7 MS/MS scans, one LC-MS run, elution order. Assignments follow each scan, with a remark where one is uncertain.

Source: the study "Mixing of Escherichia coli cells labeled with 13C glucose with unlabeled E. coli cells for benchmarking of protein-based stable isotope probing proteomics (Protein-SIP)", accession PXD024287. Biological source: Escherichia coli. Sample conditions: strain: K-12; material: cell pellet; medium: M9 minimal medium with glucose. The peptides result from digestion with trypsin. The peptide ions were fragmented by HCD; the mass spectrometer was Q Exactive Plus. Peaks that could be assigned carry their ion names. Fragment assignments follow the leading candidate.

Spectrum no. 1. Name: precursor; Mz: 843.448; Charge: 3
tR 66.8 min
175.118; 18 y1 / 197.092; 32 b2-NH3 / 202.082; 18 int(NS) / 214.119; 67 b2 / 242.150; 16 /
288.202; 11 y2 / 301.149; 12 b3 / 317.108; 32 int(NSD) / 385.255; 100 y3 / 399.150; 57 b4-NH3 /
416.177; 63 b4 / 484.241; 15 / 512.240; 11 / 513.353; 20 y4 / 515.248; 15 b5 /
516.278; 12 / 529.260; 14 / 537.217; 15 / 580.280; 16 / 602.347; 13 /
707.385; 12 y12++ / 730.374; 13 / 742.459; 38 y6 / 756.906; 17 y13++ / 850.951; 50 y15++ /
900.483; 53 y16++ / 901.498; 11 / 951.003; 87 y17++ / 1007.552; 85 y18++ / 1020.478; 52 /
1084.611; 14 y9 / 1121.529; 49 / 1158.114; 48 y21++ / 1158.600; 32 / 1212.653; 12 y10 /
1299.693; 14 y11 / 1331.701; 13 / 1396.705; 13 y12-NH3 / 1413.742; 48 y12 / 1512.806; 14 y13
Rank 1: VNSDVLTVSTVNSQDQVTQKPLR (prob. 0.99)

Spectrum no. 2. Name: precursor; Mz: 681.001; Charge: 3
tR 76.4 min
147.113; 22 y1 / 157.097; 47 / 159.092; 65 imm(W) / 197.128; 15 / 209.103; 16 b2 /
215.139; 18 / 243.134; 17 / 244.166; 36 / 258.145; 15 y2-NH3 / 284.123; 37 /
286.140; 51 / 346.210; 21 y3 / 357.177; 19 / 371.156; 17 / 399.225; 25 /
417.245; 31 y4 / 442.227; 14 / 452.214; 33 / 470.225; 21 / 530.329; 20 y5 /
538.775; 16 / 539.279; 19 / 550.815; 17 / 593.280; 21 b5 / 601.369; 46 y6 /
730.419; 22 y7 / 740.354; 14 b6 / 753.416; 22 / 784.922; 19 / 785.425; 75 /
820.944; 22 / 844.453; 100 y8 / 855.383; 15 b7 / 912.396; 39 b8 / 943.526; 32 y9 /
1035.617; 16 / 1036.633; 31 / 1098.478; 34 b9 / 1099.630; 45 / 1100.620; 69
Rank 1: AHQQQFDGWVNEALAAQK (prob. 0.99)

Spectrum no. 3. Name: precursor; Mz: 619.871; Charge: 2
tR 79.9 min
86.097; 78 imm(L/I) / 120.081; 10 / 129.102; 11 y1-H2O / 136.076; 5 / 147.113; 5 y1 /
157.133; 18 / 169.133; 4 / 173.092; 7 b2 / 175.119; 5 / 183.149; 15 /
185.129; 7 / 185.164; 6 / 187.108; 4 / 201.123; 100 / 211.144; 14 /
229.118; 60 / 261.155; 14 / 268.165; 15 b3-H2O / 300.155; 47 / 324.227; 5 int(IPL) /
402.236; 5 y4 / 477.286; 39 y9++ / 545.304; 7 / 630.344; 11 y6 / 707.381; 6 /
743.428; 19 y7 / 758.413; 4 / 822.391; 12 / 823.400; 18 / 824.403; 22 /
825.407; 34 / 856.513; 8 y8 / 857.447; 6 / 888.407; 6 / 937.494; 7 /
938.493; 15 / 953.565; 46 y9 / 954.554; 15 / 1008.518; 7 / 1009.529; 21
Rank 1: ATIPLLVETGPK (prob. 0.99)

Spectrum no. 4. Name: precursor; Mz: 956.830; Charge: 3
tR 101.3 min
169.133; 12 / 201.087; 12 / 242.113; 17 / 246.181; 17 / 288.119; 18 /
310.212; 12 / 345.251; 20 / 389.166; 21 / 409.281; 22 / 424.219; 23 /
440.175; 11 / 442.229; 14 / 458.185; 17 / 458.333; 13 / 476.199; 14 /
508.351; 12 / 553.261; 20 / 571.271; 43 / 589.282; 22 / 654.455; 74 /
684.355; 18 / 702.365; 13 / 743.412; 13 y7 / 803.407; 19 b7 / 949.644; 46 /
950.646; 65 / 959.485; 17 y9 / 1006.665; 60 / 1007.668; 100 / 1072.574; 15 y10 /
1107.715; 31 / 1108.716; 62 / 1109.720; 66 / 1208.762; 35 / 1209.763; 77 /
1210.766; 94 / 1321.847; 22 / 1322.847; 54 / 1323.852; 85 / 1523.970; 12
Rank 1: M[+15.9949]KDDAIIILDPVNQDVITDGLNNGIR (prob. 0.60)
Apparently also in the isolation window: TSAESILTTGPVVPVIVVK/2 at m/z 955.56, with y2 246.181, y3 345.251, b4 389.166, y4 458.333, b5 476.199, b6 589.282, y6 654.455, b7 702.365, y9 949.644, y10 1006.665, y11 1107.715, y12 1208.762, y13 1321.847

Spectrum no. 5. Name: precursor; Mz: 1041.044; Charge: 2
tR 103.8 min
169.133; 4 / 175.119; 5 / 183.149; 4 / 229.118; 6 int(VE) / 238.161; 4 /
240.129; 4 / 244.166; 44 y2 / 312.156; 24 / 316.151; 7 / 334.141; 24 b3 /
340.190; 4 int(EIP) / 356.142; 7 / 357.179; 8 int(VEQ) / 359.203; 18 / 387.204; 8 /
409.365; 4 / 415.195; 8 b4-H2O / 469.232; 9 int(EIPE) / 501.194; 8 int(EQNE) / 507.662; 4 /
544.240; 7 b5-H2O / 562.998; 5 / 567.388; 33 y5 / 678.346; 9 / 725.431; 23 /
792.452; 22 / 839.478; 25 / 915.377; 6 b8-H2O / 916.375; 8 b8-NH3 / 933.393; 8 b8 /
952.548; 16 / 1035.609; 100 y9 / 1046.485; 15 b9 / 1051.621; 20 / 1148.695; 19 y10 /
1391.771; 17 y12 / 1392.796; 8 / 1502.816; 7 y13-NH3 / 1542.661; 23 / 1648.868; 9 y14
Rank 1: EGFVEQNEIPEELPLLPK (prob. 0.90)

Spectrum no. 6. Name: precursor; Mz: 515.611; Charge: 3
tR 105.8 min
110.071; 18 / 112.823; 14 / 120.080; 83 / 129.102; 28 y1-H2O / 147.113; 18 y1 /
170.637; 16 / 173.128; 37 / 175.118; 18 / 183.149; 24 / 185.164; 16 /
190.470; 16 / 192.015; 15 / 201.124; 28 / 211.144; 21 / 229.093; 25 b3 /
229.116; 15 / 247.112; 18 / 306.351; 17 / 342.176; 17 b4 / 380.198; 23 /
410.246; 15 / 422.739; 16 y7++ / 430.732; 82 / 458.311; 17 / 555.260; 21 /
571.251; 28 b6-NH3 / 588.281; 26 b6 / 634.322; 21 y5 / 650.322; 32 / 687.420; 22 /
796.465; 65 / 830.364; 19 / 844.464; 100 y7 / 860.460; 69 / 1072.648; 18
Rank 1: GGNLM[+15.9949]VLPLDQMLK (prob. 0.50) / GGNLMVLPLDQM[+15.9949]LK (prob. 0.35)

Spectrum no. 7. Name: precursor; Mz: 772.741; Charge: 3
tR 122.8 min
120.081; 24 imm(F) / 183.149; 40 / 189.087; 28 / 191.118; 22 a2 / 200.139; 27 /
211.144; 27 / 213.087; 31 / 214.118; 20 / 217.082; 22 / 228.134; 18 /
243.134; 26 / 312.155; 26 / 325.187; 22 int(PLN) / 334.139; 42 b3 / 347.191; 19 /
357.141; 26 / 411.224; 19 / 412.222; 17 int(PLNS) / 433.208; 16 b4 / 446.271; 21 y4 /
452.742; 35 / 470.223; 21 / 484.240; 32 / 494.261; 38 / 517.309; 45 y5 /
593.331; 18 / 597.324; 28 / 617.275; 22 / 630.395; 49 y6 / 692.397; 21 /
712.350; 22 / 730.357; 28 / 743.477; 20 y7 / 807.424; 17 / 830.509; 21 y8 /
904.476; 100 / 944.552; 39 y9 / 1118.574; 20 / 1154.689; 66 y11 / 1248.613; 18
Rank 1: AFDVLSDDDALPLNSLLAAISR (prob. 0.90)